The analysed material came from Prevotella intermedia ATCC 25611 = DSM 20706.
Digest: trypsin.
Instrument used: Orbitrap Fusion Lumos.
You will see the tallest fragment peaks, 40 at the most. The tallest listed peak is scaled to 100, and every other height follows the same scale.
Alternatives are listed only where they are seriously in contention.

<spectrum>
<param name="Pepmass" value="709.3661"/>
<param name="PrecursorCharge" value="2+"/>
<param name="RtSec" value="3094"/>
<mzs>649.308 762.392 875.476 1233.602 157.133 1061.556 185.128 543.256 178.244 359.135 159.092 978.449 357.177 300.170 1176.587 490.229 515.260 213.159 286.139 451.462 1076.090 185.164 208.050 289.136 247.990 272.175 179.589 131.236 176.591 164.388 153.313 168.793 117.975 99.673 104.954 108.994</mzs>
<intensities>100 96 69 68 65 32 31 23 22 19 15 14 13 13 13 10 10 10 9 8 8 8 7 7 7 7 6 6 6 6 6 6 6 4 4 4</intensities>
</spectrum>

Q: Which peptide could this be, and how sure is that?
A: AIGDWLLGMNATR
Confidence: confident, 99%
Other candidates: none in contention

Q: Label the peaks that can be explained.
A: 157.13 a2 | 159.09 imm W | 185.13 b2 | 272.18 internal-WL-28 | 286.14 internal-IGD | 300.17 internal-WL | 357.18 b4 | 359.14 internal-GDW | 515.26 a5 | 543.26 b5 | 649.31 y6 | 762.39 y7 | 875.48 y8 | 1061.56 y9 | 1176.59 y10 | 1233.60 y11

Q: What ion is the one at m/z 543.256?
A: The m/z 543.256 peak is b5, meaning the first 5 residues (AIGDW), charge 1+.